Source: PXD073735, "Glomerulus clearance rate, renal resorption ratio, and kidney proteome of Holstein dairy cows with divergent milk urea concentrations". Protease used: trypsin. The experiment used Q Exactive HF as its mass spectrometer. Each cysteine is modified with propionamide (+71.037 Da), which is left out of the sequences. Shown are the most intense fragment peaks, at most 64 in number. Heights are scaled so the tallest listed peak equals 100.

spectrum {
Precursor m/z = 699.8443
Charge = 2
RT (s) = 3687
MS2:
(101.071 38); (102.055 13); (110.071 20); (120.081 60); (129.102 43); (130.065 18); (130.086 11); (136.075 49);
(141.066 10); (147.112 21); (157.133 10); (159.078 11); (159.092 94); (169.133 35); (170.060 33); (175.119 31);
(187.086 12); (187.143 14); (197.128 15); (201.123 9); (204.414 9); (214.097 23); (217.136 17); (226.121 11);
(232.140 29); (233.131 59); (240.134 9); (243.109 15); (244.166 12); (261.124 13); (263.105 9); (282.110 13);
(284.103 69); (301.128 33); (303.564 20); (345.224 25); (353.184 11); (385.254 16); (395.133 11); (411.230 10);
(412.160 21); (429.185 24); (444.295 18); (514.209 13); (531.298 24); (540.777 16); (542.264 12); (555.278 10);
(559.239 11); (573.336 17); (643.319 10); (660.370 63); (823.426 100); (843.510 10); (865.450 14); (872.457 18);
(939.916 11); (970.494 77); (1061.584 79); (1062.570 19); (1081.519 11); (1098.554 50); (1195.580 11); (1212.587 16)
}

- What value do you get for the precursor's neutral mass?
  Taking the proton mass 1.00728 off the m/z and then multiplying by 2 gives 1397.674 Da.

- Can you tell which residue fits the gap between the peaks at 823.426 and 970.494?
  Measured gap 147.068 versus residue mass 147.068: a match to phenylalanine (F).

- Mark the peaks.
  Imm-Q 101.07; Imm-E 102.06; Imm-F 120.08; Imm-Y 136.08; Imm-W 159.09; y1 175.12; y2 232.14; int. NQ 243.11; b2-17 284.10; b2 301.13; y3 345.22; b3-17 412.16; b3 429.19; y4 444.30; y9-18(2+) 540.78; b4-17 559.24; y5 573.34; y6 660.37; y7 823.43; y8 970.49; y9-17 1081.52; y9 1098.55; y10-17 1195.58; y10 1212.59

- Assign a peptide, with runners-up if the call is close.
  WNQFYSEVLGR
Probability correct: 99%
Next best: none close

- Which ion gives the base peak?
  m/z 823.426 is due to y7, that is, the last 7 residues (YSEVLGR), charge 1+.

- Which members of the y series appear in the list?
  y1, y2, y3, y4, y5, y6, y7, y8, y9 and y10.

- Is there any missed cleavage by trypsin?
  No, none.